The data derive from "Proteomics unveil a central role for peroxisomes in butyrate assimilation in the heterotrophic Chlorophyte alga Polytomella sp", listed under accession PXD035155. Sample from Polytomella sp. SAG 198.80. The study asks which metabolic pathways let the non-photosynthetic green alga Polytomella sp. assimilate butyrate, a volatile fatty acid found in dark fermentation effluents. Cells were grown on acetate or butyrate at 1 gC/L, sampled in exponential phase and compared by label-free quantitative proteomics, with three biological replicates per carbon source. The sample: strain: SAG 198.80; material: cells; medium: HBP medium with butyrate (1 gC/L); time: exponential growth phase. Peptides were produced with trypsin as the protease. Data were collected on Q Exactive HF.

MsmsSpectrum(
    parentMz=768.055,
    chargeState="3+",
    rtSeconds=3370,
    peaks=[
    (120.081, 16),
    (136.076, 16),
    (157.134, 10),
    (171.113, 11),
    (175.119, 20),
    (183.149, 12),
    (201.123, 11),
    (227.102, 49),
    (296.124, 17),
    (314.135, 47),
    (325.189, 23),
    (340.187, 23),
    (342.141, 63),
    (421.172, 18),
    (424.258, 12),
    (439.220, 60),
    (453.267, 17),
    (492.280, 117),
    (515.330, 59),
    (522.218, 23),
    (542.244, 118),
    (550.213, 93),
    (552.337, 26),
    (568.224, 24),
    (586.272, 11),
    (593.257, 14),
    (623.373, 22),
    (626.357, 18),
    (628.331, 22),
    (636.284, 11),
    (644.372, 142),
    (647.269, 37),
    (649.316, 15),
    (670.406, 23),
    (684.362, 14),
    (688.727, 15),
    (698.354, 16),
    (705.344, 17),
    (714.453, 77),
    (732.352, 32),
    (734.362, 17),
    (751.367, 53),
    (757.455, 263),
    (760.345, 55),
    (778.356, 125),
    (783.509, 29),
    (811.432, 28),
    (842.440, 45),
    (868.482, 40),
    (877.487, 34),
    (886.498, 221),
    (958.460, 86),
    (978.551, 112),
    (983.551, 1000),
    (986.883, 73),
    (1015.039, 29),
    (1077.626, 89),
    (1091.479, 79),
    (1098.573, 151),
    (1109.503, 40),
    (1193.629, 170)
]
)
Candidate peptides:
#1 EPDPEPLPTDLDPEIENLIR (confidence 99%)
Share of listed intensity explained: 66%
Bonds covered: 11 of 19
Neutral mass: 2301.143 Da
Order not shown by the fragments: E1-P2, D3-E5, P6-L7, P8-D10, N17-I19
Assigned peaks: y1 = 175.119; y4 = 515.330; y5 = 644.372; y6 = 757.455; y7 = 886.498; y8 = 983.551; y8 2+ = 492.280; y9 = 1098.573; b2 = 227.102; b5 = 568.224; b7 = 778.356; b10 = 1091.479; y5-H2O = 626.357; y7-H2O = 868.482; b4-H2O = 421.172; b5-H2O = 550.213; b6-H2O = 647.269; b7-H2O = 760.345; a3 = 314.135; int(EPL) = 340.187; int(PTDLD) = 542.244; int(PDPEPL) = 649.316